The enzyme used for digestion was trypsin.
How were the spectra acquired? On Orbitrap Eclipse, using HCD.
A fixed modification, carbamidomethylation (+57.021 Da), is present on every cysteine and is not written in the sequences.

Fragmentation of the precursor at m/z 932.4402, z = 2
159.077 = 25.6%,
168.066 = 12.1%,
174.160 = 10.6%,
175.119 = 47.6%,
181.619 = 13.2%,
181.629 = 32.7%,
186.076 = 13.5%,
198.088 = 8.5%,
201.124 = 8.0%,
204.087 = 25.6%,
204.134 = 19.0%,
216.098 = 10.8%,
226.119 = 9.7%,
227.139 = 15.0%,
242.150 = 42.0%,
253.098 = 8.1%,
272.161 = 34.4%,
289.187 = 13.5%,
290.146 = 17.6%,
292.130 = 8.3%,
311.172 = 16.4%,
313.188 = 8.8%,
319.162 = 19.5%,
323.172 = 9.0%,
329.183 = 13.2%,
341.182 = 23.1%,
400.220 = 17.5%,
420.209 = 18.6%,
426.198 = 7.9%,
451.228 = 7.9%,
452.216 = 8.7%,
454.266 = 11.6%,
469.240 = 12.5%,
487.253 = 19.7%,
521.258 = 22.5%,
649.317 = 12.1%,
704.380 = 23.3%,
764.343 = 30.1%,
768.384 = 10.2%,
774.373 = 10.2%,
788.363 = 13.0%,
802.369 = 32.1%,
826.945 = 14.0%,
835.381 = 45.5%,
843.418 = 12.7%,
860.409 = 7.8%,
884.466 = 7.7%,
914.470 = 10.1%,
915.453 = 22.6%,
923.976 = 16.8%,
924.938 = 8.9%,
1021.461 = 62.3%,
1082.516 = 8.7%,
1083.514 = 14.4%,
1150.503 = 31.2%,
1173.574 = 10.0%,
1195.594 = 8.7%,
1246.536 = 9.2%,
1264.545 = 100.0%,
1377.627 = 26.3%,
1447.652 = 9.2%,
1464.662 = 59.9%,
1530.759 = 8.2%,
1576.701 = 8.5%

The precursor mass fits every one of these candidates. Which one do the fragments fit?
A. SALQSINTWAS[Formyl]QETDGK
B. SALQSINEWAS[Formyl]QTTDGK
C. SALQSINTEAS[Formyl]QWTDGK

It's B: SALQSINEWAS[Formyl]QTTDGK.

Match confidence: 90%
Peak labels: 159.077 (b2), 198.088 (int. QS-H2O), 201.124 (int. SI), 204.134 (y2), 216.098 (int. QS), 242.150 (int. LQ), 272.161 (b3), 311.172 (int. LQS-H2O), 313.188 (int. ALQ), 319.162 (y3), 329.183 (int. LQS), 400.220 (b4), 420.209 (y4), 469.240 (b5-H2O), 487.253 (b5), 521.258 (y5), 649.317 (y6), 764.343 (y7), 835.381 (y8), 843.418 (b8), 1021.461 (y9), 1083.514 (b10-NH3), 1150.503 (y10), 1246.536 (y11-H2O), 1264.545 (y11), 1377.627 (y12), 1464.662 (y13)